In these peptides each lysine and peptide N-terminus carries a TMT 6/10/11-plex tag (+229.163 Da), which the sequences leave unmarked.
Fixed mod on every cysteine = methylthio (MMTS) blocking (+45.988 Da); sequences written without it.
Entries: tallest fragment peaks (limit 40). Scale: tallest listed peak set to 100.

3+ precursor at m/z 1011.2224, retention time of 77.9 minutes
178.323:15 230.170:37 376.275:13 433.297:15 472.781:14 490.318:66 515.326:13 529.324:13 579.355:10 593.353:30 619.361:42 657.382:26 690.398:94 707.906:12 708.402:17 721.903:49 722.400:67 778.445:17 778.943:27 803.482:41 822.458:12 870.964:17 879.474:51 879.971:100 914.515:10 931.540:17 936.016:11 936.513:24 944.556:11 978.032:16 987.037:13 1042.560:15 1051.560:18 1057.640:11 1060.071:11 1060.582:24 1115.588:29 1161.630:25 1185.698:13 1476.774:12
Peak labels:
* 376.28 = y1
* 433.30 = y2
* 490.32 = y3
* 619.36 = y4
* 690.40 = y5
* 803.48 = y6
* 931.54 = y7
* 1060.58 = y8
* 1161.63 = y9
* 1476.77 = y12
* 944.56 = b4
* 472.78 = b4^2
* 1057.64 = b5
* 529.32 = b5^2
* 1185.70 = b6
* 593.35 = b6^2
* 657.38 = b7^2
* 721.90 = b8^2
* 778.45 = b9^2
* 879.47 = b11^2
* 936.02 = b12^2
* 914.52 = y7-NH3
* 870.96 = b11-NH3^2
* 978.03 = b13-NH3^2
* 230.17 = whole tag
* 722.40 = b8^2 isotope
* 778.94 = b9^2 isotope
* 879.97 = b11^2 isotope
* 936.51 = b12^2 isotope
Best hit: ENKNLQQEISDLTEQIAEGGK
Estimated confidence: high
Backbone bonds with an ion: 16 of 20
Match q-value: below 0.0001
Measured neutral mass: 3030.645 Da
Stretches of unproven order: E1-N4, S10-D11

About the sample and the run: The sample was obtained from Mus musculus. Recorded for this sample: strain: C57BL/6J; material: quadriceps muscle; extract: TiO2 phosphopeptide enrichment (acetyl-lysine flow-through); sex: female; mixed groups: young, aged, aged + Corylin, pooled reference. The proteins were cleaved with trypsin. Source instrument: Orbitrap Fusion Lumos.